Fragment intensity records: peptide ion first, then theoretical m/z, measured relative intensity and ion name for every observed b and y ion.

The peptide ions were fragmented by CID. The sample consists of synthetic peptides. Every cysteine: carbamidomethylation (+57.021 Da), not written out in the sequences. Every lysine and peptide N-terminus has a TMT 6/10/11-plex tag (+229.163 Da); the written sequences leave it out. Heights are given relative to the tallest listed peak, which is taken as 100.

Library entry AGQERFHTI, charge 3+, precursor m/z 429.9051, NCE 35
m/z=233.150, RelativeIntensity=6, id=y2
m/z=337.193, RelativeIntensity=2, id=y5^2+
m/z=358.229, RelativeIntensity=2, id=b2
m/z=386.219, RelativeIntensity=100, id=b5^2+
m/z=459.753, RelativeIntensity=3, id=b6^2+
m/z=528.283, RelativeIntensity=40, id=b7^2+
m/z=578.807, RelativeIntensity=12, id=b8^2+
m/z=615.330, RelativeIntensity=2, id=b4

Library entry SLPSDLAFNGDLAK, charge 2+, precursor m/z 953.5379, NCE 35
m/z=317.202, RelativeIntensity=16, id=b1
m/z=376.276, RelativeIntensity=17, id=y1
m/z=430.286, RelativeIntensity=33, id=b2
m/z=447.313, RelativeIntensity=10, id=y2
m/z=560.397, RelativeIntensity=51, id=y3
m/z=614.371, RelativeIntensity=4, id=b4
m/z=675.424, RelativeIntensity=4, id=y4
m/z=729.398, RelativeIntensity=100, id=b5
m/z=732.445, RelativeIntensity=16, id=y5
m/z=738.898, RelativeIntensity=5, id=y12^2+
m/z=795.440, RelativeIntensity=6, id=y13^2+
m/z=842.482, RelativeIntensity=18, id=b6
m/z=846.488, RelativeIntensity=21, id=y6
m/z=913.519, RelativeIntensity=22, id=b7
m/z=993.557, RelativeIntensity=25, id=y7
m/z=1060.588, RelativeIntensity=11, id=b8
m/z=1064.594, RelativeIntensity=23, id=y8
m/z=1174.631, RelativeIntensity=9, id=b9
m/z=1177.678, RelativeIntensity=79, id=y9
m/z=1231.652, RelativeIntensity=3, id=b10
m/z=1292.705, RelativeIntensity=6, id=y10
m/z=1346.679, RelativeIntensity=42, id=b11
m/z=1379.737, RelativeIntensity=3, id=y11
m/z=1459.763, RelativeIntensity=12, id=b12
m/z=1476.790, RelativeIntensity=60, id=y12
m/z=1530.800, RelativeIntensity=12, id=b13
m/z=1589.874, RelativeIntensity=6, id=y13

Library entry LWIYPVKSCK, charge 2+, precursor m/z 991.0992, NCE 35
m/z=343.254, RelativeIntensity=16, id=b1
m/z=376.276, RelativeIntensity=3, id=y1
m/z=529.334, RelativeIntensity=40, id=b2
m/z=536.306, RelativeIntensity=4, id=y2
m/z=588.862, RelativeIntensity=16, id=y6^2+
m/z=623.338, RelativeIntensity=13, id=y3
m/z=642.418, RelativeIntensity=53, id=b3
m/z=670.394, RelativeIntensity=21, id=y7^2+
m/z=679.934, RelativeIntensity=4, id=b7^2+
m/z=726.936, RelativeIntensity=7, id=y8^2+
m/z=803.465, RelativeIntensity=5, id=b9^2+
m/z=805.481, RelativeIntensity=61, id=b4
m/z=819.976, RelativeIntensity=32, id=y9^2+
m/z=902.534, RelativeIntensity=4, id=b5
m/z=980.596, RelativeIntensity=8, id=y4
m/z=1001.602, RelativeIntensity=3, id=b6
m/z=1079.665, RelativeIntensity=3, id=y5
m/z=1176.718, RelativeIntensity=100, id=y6
m/z=1339.781, RelativeIntensity=83, id=y7
m/z=1358.860, RelativeIntensity=9, id=b7
m/z=1445.892, RelativeIntensity=3, id=b8
m/z=1452.865, RelativeIntensity=24, id=y8
m/z=1605.923, RelativeIntensity=3, id=b9
m/z=1638.944, RelativeIntensity=31, id=y9

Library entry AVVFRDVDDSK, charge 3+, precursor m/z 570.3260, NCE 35
m/z=301.207, RelativeIntensity=4, id=b1
m/z=376.276, RelativeIntensity=7, id=y1
m/z=400.276, RelativeIntensity=5, id=b2
m/z=401.760, RelativeIntensity=6, id=b5^2+
m/z=459.274, RelativeIntensity=26, id=b6^2+
m/z=463.308, RelativeIntensity=56, id=y2
m/z=499.344, RelativeIntensity=11, id=b3
m/z=508.808, RelativeIntensity=5, id=b7^2+
m/z=532.283, RelativeIntensity=1, id=y7^2+
m/z=566.322, RelativeIntensity=2, id=b8^2+
m/z=578.335, RelativeIntensity=23, id=y3
m/z=605.817, RelativeIntensity=2, id=y8^2+
m/z=623.835, RelativeIntensity=100, id=b9^2+
m/z=646.413, RelativeIntensity=6, id=b4
m/z=655.351, RelativeIntensity=4, id=y9^2+
m/z=667.351, RelativeIntensity=4, id=b10^2+
m/z=693.362, RelativeIntensity=10, id=y4
m/z=704.885, RelativeIntensity=7, id=y10^2+
m/z=792.430, RelativeIntensity=6, id=y5
m/z=907.457, RelativeIntensity=3, id=y6
m/z=917.541, RelativeIntensity=1, id=b6
m/z=1131.636, RelativeIntensity=1, id=b8

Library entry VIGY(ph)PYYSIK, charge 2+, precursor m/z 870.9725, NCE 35
m/z=329.239, RelativeIntensity=27, id=b1
m/z=376.276, RelativeIntensity=51, id=y1
m/z=442.323, RelativeIntensity=31, id=b2
m/z=489.360, RelativeIntensity=20, id=y2
m/z=499.344, RelativeIntensity=18, id=b3
m/z=500.289, RelativeIntensity=4, id=y6^2+
m/z=576.392, RelativeIntensity=29, id=y3
m/z=621.804, RelativeIntensity=4, id=y7^2+
m/z=650.315, RelativeIntensity=2, id=y8^2+
m/z=706.857, RelativeIntensity=5, id=y9^2+
m/z=739.455, RelativeIntensity=16, id=y4
m/z=742.374, RelativeIntensity=46, id=b4
m/z=839.427, RelativeIntensity=100, id=b5
m/z=902.518, RelativeIntensity=5, id=y5
m/z=999.571, RelativeIntensity=62, id=y6
m/z=1002.490, RelativeIntensity=8, id=b6
m/z=1165.553, RelativeIntensity=15, id=b7
m/z=1242.601, RelativeIntensity=10, id=y7
m/z=1252.585, RelativeIntensity=6, id=b8
m/z=1299.622, RelativeIntensity=51, id=y8
m/z=1365.669, RelativeIntensity=9, id=b9
m/z=1412.706, RelativeIntensity=34, id=y9